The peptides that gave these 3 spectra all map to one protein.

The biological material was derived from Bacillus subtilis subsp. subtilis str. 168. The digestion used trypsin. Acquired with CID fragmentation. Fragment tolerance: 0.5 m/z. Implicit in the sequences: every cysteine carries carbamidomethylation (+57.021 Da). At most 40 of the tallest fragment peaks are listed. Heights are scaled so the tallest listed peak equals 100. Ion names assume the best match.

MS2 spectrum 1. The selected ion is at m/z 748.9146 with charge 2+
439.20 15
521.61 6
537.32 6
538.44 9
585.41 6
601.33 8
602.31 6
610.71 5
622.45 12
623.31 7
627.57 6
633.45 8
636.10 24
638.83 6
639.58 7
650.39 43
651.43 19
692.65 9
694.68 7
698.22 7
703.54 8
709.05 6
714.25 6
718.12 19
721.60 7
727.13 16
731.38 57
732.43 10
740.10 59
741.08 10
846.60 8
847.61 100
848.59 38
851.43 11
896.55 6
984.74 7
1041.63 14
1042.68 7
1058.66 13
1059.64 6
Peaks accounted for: 538.44 is y4 | 651.43 is y5 +L | 847.61 is y7 +PV | 984.74 is y8 +H | 1041.63 is y9 +G | 636.10 is y11²⁺ +ND | 692.65 is y12²⁺ +L | 650.39 is b6 | 846.60 is b8 +PV | 1058.66 is b10 +LV | 439.20 is y3 or b4-NH3 | 633.45 is y5-H2O or b6-NH3 | 740.10 is precursor-H2O²⁺ | 848.59 is y7 M+1 | 1042.68 is y9 M+1 | 1059.64 is b10 M+1
Candidates, best first:
#1 ILNDGHPVLVYTR 99%

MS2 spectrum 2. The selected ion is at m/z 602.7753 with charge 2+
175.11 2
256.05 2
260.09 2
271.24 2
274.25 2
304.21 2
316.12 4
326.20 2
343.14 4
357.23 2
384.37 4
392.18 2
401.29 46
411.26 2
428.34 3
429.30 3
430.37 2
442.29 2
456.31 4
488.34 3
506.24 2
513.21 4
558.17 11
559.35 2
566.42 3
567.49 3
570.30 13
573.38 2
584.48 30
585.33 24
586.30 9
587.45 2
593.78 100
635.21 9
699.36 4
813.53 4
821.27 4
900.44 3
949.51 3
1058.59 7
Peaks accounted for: 392.18 is y4 | 506.24 is y5 +N | 635.21 is y6 +E | 821.27 is y8 +GE | 949.51 is y9 +Q | 256.05 is b3 +LAA | 384.37 is b4 +Q | 570.30 is b6 +GE | 699.36 is b7 +E | 813.53 is b8 +N | 900.44 is b9 +S | 1058.59 is b11 +GT | 488.34 is y5-H2O | 593.78 is precursor-H2O²⁺
Candidates, best first:
#1 LAAQGEENSGTQ 99%

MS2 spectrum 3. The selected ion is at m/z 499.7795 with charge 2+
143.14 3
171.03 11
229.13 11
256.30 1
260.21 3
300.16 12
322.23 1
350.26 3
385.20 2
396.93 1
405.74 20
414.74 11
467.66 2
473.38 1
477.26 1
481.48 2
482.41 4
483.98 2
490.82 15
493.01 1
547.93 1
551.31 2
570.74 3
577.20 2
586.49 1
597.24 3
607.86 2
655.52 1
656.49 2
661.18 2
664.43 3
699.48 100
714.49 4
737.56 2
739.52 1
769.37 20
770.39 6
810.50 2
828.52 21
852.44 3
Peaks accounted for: 260.21 is y2 +LK | 699.48 is y6 | 350.26 is y6²⁺ | 828.52 is y7 +E | 414.74 is y7²⁺ | 171.03 is b2 +GL | 300.16 is b3 +E | 852.44 is b8 | 405.74 is y7-H2O²⁺ | 143.14 is a2 | 490.82 is precursor-H2O²⁺
Candidates, best first:
#1 GLEPENVLK 99%

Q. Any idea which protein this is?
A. Uncharacterized oxidoreductase YkwC (ykwC, O34948).

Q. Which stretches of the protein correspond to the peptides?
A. ILNDGHPVLVYTR (21-33), GLEPENVLK (197-205), LAAQGEENSGTQ (269-280).

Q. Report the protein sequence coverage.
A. 12% of the protein: 34 of 288 residues.